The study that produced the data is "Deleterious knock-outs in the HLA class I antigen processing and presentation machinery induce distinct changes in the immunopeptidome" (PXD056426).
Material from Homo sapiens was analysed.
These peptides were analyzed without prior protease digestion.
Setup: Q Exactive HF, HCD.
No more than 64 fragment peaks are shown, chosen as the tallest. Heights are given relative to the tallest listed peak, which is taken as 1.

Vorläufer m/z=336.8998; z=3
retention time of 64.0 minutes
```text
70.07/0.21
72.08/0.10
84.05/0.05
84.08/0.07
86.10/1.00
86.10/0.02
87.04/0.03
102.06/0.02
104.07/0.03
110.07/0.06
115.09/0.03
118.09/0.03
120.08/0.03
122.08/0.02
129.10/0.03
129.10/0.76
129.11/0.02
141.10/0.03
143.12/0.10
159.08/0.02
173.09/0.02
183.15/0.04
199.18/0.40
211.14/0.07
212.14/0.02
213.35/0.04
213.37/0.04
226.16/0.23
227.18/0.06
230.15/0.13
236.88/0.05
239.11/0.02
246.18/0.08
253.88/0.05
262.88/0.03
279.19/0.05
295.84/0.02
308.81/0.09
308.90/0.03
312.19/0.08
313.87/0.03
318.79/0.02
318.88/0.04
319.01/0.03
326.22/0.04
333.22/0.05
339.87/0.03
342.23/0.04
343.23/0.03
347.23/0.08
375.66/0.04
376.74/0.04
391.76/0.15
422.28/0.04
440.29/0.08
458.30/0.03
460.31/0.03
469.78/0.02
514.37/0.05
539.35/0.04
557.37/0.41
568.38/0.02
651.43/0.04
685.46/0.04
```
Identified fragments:
118.09 y1
246.18 y2
347.23 y3
460.31 y4
557.37 y5
279.19 y5^2
685.46 y6
343.23 y6^2
391.76 y7^2
227.18 b2
539.35 y5-H2O
199.18 a2
183.15 internal-LP-CO
211.14 internal-LP
212.14 internal-TK-H2O
226.16 internal-PK
230.15 internal-TK
312.19 internal-PLT
440.29 internal-KPLT
70.07 Imm-P
72.08 Imm-V
84.08 Imm-K-NH3
86.10 Imm-L/I
ID: ILPKPLTKV (99%)
Precursor mass error: +3.2 ppm
Explained intensity: 61%
Backbone bonds with an ion: 7 of 8
Protein match: Putative Polycomb group protein ASXL2 (ASXL2, Q76L83)
Position in protein: 967-975
Measured neutral mass: 1007.678 Da